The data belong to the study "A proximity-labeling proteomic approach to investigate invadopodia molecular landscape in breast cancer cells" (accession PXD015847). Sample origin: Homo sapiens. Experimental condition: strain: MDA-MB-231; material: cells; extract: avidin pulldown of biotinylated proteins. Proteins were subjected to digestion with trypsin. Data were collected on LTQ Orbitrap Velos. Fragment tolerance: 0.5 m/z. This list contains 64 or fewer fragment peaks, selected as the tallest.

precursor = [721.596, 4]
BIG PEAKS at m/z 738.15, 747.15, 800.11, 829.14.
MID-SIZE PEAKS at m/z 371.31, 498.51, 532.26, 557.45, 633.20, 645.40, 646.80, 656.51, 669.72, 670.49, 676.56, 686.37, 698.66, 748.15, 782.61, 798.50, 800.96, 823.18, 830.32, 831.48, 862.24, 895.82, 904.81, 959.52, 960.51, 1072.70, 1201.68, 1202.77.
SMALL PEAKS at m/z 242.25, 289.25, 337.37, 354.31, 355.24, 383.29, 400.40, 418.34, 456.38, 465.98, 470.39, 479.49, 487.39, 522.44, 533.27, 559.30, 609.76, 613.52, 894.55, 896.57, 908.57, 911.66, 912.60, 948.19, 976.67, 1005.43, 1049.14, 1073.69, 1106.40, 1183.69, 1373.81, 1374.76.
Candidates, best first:
1. QATVSWDSGGSDEAPPK[Carbamidomethyl]PSRPGYPSPR (moderate)
Peak assignments:
456.38  y4
676.56  y6
557.45  y10^2+
747.15  y13^2+
498.51  y13^3+
782.61  y14^2+
904.81  y16^2+
948.19  y17^2+
976.67  y18^2+
1106.40  y21^2+
800.11  y22^3+
829.14  y23^3+
400.40  b4
487.39  b5
383.29  b4-NH3
645.40  a6 or y18-H2O^3+
738.15  y21^3+ or y13-H2O^2+